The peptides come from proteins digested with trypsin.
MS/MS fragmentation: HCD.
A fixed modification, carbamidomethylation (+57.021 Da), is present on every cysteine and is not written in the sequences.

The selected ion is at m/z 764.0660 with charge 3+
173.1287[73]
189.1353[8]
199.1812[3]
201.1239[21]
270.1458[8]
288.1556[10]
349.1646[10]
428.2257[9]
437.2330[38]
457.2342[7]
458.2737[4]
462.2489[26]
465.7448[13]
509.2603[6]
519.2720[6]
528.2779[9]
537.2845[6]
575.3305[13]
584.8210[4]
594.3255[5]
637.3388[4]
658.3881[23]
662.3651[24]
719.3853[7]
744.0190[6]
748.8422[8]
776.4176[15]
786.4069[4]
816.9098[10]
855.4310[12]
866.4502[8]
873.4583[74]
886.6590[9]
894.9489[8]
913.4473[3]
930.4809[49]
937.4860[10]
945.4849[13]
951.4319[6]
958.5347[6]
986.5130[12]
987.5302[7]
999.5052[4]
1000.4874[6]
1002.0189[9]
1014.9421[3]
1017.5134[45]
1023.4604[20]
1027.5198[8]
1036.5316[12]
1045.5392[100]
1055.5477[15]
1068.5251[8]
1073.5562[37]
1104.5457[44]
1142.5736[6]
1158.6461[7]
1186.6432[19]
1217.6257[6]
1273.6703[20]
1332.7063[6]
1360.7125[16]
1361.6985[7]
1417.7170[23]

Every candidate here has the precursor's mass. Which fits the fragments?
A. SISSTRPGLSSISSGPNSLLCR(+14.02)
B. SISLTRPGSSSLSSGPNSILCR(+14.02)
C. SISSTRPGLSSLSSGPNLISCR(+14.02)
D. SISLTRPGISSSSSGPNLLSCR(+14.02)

Final answer: B, SISLTRPGSSSLSSGPNSILCR(+14.02).

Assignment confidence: firm, 99%
Fragment annotation: 173.1287 [a2], 189.1353 [y1], 201.1239 [b2], 270.1458 [b3-18], 288.1556 [b3], 349.1646 [y2], 428.2257 [y7-18^2], 437.2330 [y7^2], 457.2342 [y8-17^2], 458.2737 [int SLTR], 462.2489 [y3], 465.7448 [y8^2], 509.2603 [y9^2], 528.2779 [b11-18^2], 537.2845 [b11^2], 575.3305 [y4], 584.8210 [b12-18^2], 637.3388 [b13^2], 658.3881 [b6], 662.3651 [y5], 776.4176 [y6], 816.9098 [y16^2], 873.4583 [y7], 894.9489 [y17^2], 913.4473 [y8-17], 930.4809 [y8], 945.4849 [y18^2], 958.5347 [a10], 986.5130 [b10], 999.5052 [y9-18], 1000.4874 [y9-17], 1002.0189 [y19^2], 1017.5134 [y9], 1036.5316 [y20-18^2], 1045.5392 [y20^2], 1055.5477 [b11-18], 1073.5562 [b11], 1104.5457 [y10], 1158.6461 [a12], 1186.6432 [b12], 1217.6257 [y11], 1273.6703 [b13], 1332.7063 [a14], 1360.7125 [b14], 1417.7170 [b15]